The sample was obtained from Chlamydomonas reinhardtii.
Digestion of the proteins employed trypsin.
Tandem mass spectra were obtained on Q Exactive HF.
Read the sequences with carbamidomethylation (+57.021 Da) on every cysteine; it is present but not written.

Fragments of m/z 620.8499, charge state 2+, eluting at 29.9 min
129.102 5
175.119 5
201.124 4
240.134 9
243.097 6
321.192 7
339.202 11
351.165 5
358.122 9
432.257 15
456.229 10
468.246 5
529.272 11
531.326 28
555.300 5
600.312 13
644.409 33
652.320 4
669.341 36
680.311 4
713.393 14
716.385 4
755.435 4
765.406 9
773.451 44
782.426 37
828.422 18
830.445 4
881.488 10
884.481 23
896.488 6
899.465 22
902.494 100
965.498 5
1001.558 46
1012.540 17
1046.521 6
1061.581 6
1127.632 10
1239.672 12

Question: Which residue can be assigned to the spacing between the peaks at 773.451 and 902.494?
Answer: Gap of 129.043 observed, consistent with residue mass 129.043 for glutamate (E).

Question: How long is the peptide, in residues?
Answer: Peptide length = 11 residues.

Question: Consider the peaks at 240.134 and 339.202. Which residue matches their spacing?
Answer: The spacing comes out at 99.068. That corresponds to valine (V), residue mass 99.068.

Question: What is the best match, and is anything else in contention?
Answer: (pyro)-QKVEEIVSVAR
Confidence: 99%

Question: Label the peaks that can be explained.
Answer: y1+ (175.12), b2+ (240.13), b3-H2O+ (321.19), b3+ (339.20), y4+ (432.26), b4+ (468.25), y5+ (531.33), y6+ (644.41), y7-H2O+ (755.44), y7+ (773.45), y8-H2O+ (884.48), y8+ (902.49), y9+ (1001.56)